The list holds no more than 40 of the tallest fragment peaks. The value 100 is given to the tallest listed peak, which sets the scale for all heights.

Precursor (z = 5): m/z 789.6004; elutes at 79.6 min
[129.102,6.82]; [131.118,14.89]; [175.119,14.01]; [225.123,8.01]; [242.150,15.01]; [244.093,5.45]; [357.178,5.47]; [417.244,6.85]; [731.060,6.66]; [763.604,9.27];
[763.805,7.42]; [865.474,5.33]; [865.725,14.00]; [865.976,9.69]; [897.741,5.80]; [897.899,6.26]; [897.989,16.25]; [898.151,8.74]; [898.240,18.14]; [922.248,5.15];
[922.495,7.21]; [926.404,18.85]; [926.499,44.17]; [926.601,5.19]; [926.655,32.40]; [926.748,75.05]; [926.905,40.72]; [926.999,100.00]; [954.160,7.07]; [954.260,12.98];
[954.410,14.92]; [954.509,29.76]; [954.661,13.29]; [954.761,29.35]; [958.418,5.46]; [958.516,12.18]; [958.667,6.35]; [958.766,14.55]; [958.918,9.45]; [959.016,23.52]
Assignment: LQDETNLRLEAENNLAAYRQEADEATLARLDLER
Est. probability: 0.60
Not ruled out: none of these (0.40)
Precursor neutral mass: 3942.966 Da
Annotated peaks: 175.119 -> y1 | 417.244 -> y3 | 242.150 -> b2 | 357.178 -> b3 | 225.123 -> b2-NH3

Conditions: The sample material stems from Homo sapiens. Experimental condition: clinical group: histologically normal; time: adult; material: frontal cortex; extract: basic reversed-phase peptide fractionation; method: basic reversed-phase fractionation, LTQ Orbitrap Elite; fraction: 21. The digestion used trypsin. The data were collected using HCD fragmentation.